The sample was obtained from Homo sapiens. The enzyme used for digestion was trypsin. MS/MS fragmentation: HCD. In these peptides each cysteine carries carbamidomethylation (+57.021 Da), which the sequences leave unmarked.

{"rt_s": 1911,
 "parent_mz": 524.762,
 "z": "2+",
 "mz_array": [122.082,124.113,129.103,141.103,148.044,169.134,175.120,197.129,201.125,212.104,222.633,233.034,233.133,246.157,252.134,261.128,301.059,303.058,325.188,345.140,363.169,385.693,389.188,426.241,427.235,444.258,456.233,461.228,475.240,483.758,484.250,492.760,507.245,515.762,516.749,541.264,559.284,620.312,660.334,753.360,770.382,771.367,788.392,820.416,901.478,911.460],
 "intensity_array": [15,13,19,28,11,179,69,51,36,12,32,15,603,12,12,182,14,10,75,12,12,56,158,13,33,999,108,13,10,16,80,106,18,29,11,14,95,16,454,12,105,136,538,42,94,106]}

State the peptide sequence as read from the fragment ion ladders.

With a charge of 2+, the precursor at m/z 524.762 amounts to 1047.509 Da as a neutral molecule.

Starting from water plus a proton (19.018), the y series reads from the C-terminus:
y1 175.120: +156.102 = R
y2 246.157: +71.037 = A
y4 444.258: +198.101 = a gap (could be P + T, in either order)
y5 559.284: +115.026 = D
y6 660.334: +101.050 = T
y7 788.392: +128.058 = Q
y8 901.478: +113.086 = L/I
Delta (MH+ - last y): 147.04 = M(+15.99)

The b ladder begins at 1.007 (a proton) and is read from the N-terminus:
b2 261.128: +260.121 = a gap (could be L/I + M(+15.99), or P + Y, in either order)
b3 389.188: +128.060 = Q

Sequence with mass gaps: M(+15.99)LQTD[198.101]AR. Leu and Ile weigh the same, so both are written L.

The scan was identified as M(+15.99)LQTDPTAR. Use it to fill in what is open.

The gap of 198.101 is PT, calculated 198.100.
The whole peptide comes to 1047.502 Da, against 1047.509 measured.

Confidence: 99%
Peak assignments: 444.258 y4+ | 233.133 a2+ | 788.392 y7+ | 660.334 y6+ | 261.128 b2+ | 389.188 b3+ | 771.367 y7-NH3+ | 492.760 p-CH4SO++ | 770.382 y7-H2O+ | 559.284 y5+ | 901.478 y8+ | 325.188 b3-CH4SO+ | 175.120 y1+ | 385.693 y7-H2O++ | 197.129 b2-CH4SO+ | 427.235 y4-NH3+ | 222.633 y4++ | 541.264 b5-CH4SO+ | 246.157 y2+ | 345.140 internal QTD